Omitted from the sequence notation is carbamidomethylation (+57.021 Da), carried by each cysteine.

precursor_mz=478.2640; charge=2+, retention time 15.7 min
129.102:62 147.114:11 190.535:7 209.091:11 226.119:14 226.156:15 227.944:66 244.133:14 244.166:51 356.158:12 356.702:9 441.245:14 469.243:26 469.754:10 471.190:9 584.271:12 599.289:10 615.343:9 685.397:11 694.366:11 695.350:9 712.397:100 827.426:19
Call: KDPNSGLPK (99%)
Mods: none
Theoretical neutral mass: 954.5134 Da
Mass error: +0.0 ppm
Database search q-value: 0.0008
Neutral mass: 954.513 Da
Order not fixed by the main ion series: N4-G6
Explained peaks:
129.102 62 y1-H2O
147.114 11 y1
190.535 7 none
209.091 11 none
226.119 14 b2-H2O
226.156 15 y2-H2O
227.944 66 none
244.133 14 b2
244.166 51 y2
356.158 12 int(PNSG)
356.702 9 y7^2
441.245 14 none
469.243 26 int(PNSGL)
469.754 10 p-NH3^2
471.190 9 none
584.271 12 none
599.289 10 b6
615.343 9 y6
685.397 11 none
694.366 11 b7-H2O
695.350 9 none
712.397 100 y7
827.426 19 y8

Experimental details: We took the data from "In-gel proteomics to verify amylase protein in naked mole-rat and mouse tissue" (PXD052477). Organisms in this study: Mus musculus and Heterocephalus glaber. Experimental condition: extract: in-gel tryptic digest. The sample was digested using trypsin. Instrument: Orbitrap Exploris 480, HCD.